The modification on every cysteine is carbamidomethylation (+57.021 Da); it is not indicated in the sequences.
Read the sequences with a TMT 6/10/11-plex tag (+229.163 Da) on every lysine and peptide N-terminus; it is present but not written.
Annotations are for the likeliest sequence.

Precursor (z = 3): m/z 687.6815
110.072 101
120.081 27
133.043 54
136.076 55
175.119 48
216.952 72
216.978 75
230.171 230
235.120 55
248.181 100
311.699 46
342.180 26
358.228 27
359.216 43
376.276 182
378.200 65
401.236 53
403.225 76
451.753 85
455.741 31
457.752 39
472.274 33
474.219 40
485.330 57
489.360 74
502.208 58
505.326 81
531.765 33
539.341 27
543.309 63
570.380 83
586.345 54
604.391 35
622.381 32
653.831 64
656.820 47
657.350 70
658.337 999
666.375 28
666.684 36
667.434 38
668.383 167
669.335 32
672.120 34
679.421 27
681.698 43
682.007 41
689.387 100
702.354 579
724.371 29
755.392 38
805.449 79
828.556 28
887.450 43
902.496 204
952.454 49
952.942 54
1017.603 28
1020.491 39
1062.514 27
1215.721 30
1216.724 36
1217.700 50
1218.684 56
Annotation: 376.276 y1; 505.326 y2; 668.383 y3; 805.449 y4; 403.225 y4(2+); 902.496 y5; 451.753 y5(2+); 531.765 y6(2+); 653.831 y8(2+); 702.354 y9(2+); 401.236 b3; 472.274 b4; 543.309 b5; 658.337 b6; 755.392 b7; 682.007 parent-17(3+); 235.120 internal-PH; 342.180 internal-PPF; 110.072 Imm-H; 120.081 Imm-F; 133.043 Imm-C(cam); 136.076 Imm-Y; 230.171 tag ion
Likeliest peptide: GGGAADPPFCPHYEK 99%
Molecular formula: C87[13C]8H139N21[15N]2O26S; Calculated monoisotopic mass: 2060.0191 Da; Species: Rattus norvegicus; Neutral mass: 2060.023 Da

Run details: The sample was sourced from Rattus norvegicus. Sample details: material: adenohypophysis; multiplexed conditions: negative control and GnRH (gonadorelin) treated. Digestion was done with trypsin. Spectra were acquired by HCD fragmentation; the instrument was Q Exactive HF.